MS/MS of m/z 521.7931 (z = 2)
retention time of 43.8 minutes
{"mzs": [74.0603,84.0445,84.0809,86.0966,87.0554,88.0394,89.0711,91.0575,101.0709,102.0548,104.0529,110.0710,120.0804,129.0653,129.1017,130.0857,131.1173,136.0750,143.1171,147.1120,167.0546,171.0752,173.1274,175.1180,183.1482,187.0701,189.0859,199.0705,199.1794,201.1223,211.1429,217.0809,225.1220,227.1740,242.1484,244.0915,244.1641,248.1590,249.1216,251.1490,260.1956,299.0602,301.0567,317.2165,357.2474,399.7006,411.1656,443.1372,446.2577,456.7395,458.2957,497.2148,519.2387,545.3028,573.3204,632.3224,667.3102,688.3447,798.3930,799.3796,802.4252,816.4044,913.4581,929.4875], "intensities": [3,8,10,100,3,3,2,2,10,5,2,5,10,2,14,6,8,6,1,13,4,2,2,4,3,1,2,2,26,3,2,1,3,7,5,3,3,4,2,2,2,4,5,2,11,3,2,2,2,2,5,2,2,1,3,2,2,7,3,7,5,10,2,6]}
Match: ILQDDTPIK
Assignment confidence: 0.99
Lower-ranked matches: nothing close
Chemical formula: C46H79N11O16
Error: +1.0 ppm
Matched intensity: 73%
Backbone bonds with an ion: 8 of 8
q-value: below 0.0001
From protein: UV excision repair protein RAD23 (RAD23A, A0A671XQR5)
Species: Sparus aurata
Ion assignments:
Imm-T	74.0603
Imm-Q-17	84.0445
Imm-K-17	84.0809
Imm-L/I	86.0966
Imm-D	88.0394
Imm-Q	101.0709
y1-18	129.1017
y1-17	130.0857
y1	147.1120
internal PI-28	183.1482
internal DT-28	189.0859
internal DT-18	199.0705
a2	199.1794
internal PI	211.1429
internal DT	217.0809
b2	227.1740
internal LQ	242.1484
internal QD	244.0915
y2	260.1956
y3	357.2474
y7-18(2+)	399.7006
y8-17(2+)	456.7395
y4	458.2957
y5	573.3204
y6	688.3447
y7-18	798.3930
y7-17	799.3796
y7	816.4044
y8	929.4875

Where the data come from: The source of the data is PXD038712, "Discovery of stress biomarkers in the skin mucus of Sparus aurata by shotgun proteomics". Source organism: Sparus aurata. The sample: material: skin mucus; treatment: hypoxia. The enzyme used for digestion was trypsin. The instrument was Q Exactive.